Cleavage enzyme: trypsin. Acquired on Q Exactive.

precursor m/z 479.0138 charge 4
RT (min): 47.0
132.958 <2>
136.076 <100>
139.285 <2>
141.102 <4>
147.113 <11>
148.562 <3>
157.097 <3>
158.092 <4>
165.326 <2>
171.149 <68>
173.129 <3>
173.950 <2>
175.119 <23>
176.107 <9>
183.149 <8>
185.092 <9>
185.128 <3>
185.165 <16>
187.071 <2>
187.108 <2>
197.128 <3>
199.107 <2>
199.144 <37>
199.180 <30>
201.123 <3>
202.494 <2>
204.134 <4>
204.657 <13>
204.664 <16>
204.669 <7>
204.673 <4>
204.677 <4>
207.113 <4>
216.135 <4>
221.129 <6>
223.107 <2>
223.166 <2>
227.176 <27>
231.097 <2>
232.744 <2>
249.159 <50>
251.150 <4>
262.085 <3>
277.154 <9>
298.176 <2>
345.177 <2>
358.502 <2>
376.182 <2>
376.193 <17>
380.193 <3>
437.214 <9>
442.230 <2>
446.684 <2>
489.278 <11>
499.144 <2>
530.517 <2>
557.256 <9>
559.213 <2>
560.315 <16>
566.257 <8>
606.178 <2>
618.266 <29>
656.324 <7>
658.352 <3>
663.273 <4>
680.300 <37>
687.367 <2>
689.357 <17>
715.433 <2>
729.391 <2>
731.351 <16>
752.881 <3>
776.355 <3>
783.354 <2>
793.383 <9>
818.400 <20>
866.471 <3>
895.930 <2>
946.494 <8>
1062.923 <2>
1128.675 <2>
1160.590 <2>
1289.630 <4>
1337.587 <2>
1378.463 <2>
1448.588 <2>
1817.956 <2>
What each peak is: 175.119: y1 +R, 376.193: y3 +NS, 489.278: y4 +I, 560.315: y5 +A, 689.357: y6 +E, 818.400: y7 +E, 946.494: y8 +K, 1160.590: y10 +DV, 1289.630: y11 +E, 752.881: y13++ +SK, 199.144: b2 +VV, 158.092: y1-NH3, 171.149: a2, 298.176: internal LPS, 345.177: internal SKE, 442.230: internal PSKE, 557.256: internal PSKED, 656.324: internal PSKEDV
Peptide: VVLPSKEDVKEEAINSR - firm, 99%
Modifications: none
Formula: C82H141N23O29
Calculated mass: 1912.0266 Da
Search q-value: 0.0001
Measured neutral mass: 1912.026 Da